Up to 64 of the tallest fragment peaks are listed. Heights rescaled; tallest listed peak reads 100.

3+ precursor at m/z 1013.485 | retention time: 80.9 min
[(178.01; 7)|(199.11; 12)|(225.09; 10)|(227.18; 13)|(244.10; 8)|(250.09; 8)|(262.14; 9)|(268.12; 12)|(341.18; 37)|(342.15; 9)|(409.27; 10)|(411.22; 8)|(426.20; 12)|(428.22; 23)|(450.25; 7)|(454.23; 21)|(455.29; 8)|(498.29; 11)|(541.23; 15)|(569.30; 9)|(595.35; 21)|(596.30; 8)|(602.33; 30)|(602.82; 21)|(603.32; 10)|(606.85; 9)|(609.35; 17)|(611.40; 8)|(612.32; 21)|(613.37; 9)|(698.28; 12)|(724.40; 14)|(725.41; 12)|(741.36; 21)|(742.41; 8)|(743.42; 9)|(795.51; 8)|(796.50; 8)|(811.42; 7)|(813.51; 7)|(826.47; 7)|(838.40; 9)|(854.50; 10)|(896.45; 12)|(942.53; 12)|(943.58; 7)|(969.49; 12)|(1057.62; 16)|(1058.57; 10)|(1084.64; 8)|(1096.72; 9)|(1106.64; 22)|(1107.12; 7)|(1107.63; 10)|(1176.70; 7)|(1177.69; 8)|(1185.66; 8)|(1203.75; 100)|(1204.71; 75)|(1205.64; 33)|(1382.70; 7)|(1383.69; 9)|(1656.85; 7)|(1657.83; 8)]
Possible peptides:
  SHC[+57.0215]IAEVD[+57.0215]KDAVPENLPPLTADFAEDK, 0.35
  SHC[+57.0215]IAE[+57.0215]VDKDAVPENLPPLTADFAEDK, 0.30
Precursor neutral mass: 3037.433 Da
Peak identities (first sequence):
[(178.01; 7) (?)|(199.11; 12) (?)|(225.09; 10) (b2)|(227.18; 13) (?)|(244.10; 8) (?)|(250.09; 8) (?)|(262.14; 9) (y2)|(268.12; 12) (?)|(341.18; 37) (?)|(342.15; 9) (?)|(409.27; 10) (?)|(411.22; 8) (?)|(426.20; 12) (?)|(428.22; 23) (?)|(450.25; 7) (?)|(454.23; 21) (?)|(455.29; 8) (?)|(498.29; 11) (b4)|(541.23; 15) (?)|(569.30; 9) (b5)|(595.35; 21) (?)|(596.30; 8) (?)|(602.33; 30) (y11 2+)|(602.82; 21) (?)|(603.32; 10) (?)|(606.85; 9) (b10 2+)|(609.35; 17) (y5)|(611.40; 8) (?)|(612.32; 21) (?)|(613.37; 9) (?)|(698.28; 12) (b6)|(724.40; 14) (y6)|(725.41; 12) (?)|(741.36; 21) (?)|(742.41; 8) (?)|(743.42; 9) (?)|(795.51; 8) (y7)|(796.50; 8) (?)|(811.42; 7) (?)|(813.51; 7) (?)|(826.47; 7) (?)|(838.40; 9) (?)|(854.50; 10) (?)|(896.45; 12) (y8)|(942.53; 12) (?)|(943.58; 7) (?)|(969.49; 12) (b8)|(1057.62; 16) (?)|(1058.57; 10) (?)|(1084.64; 8) (?)|(1096.72; 9) (?)|(1106.64; 22) (y10)|(1107.12; 7) (?)|(1107.63; 10) (?)|(1176.70; 7) (?)|(1177.69; 8) (?)|(1185.66; 8) (y11-H2O)|(1203.75; 100) (y11)|(1204.71; 75) (y11 13C)|(1205.64; 33) (?)|(1382.70; 7) (b12)|(1383.69; 9) (?)|(1656.85; 7) (y15)|(1657.83; 8) (y15 13C)]

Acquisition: Digestion of the proteins employed trypsin. Ions fragmented via HCD. Fragments were measured at unit resolution, so match them within 0.5 m/z.